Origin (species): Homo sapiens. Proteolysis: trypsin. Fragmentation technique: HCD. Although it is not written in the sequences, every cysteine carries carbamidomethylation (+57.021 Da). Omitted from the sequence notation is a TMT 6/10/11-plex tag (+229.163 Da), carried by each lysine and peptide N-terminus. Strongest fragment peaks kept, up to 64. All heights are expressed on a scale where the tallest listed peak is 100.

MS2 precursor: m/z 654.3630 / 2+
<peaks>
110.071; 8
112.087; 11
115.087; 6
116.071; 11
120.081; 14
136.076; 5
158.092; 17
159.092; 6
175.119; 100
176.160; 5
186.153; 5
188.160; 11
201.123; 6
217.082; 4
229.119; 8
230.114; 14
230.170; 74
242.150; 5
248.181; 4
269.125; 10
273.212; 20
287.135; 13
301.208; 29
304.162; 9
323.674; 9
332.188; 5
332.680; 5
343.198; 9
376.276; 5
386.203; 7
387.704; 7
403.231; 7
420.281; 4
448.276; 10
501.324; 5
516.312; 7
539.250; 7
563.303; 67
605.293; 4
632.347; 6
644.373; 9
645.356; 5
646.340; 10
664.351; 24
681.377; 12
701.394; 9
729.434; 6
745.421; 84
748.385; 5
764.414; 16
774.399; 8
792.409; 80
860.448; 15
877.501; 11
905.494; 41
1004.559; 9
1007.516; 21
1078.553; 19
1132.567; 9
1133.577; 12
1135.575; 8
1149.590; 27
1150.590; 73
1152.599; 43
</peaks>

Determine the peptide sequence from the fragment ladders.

Precursor (2+) at m/z 654.3630: neutral mass 1306.711 Da.

Series: y; read from: C-terminus; start: water plus a proton (19.018):
y1 175.119: +156.101 = R
y2 304.162: +129.043 = E
y3 403.231: +99.069 = V
y4 516.312: +113.081 = L/I
y5 644.373: +128.061 = Q
y6 745.421: +101.048 = T
y7 860.448: +115.027 = D
y8 1007.516: +147.068 = F
How far from the last y ion to MH+? 300.20 = A with the terminal +229.16

Reading from the N-terminal end, the b series starts at a proton (1.007):
b1 301.208: +300.201 = A with the terminal +229.16
b2 448.276: +147.068 = F
b3 563.303: +115.027 = D
b4 664.351: +101.048 = T
b5 792.409: +128.058 = Q
b6 905.494: +113.085 = L/I
b7 1004.559: +99.065 = V
Last b ion to whole peptide (MH+, less water): 285.15 = a gap, perhaps E + R, or V + W

For the matched peptide, AFDTQLVER, the calculated mass is 1306.708 Da. These steps cannot tell L from I.

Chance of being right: 99%
Assignments: 175.12 -> y1, 304.16 -> y2, 403.23 -> y3, 516.31 -> y4, 644.37 -> y5, 745.42 -> y6, 860.45 -> y7, 1007.52 -> y8, 301.21 -> b1, 448.28 -> b2, 563.30 -> b3, 664.35 -> b4, 792.41 -> b5, 905.49 -> b6, 1004.56 -> b7, 158.09 -> y1-NH3, 287.14 -> y2-NH3, 386.20 -> y3-NH3, 646.34 -> b4-H2O, 774.40 -> b5-H2O, 273.21 -> a1, 420.28 -> a2, 764.41 -> a5, 877.50 -> a6, 645.36 -> prec-H2O++, 201.12 -> VE-CO internal, 217.08 -> DT internal, 229.12 -> VE internal, 230.11 -> TQ internal, 242.15 -> QL internal, 343.20 -> TQL internal, 112.09 -> imm. R-NH3, 120.08 -> imm. F, 230.17 -> whole tag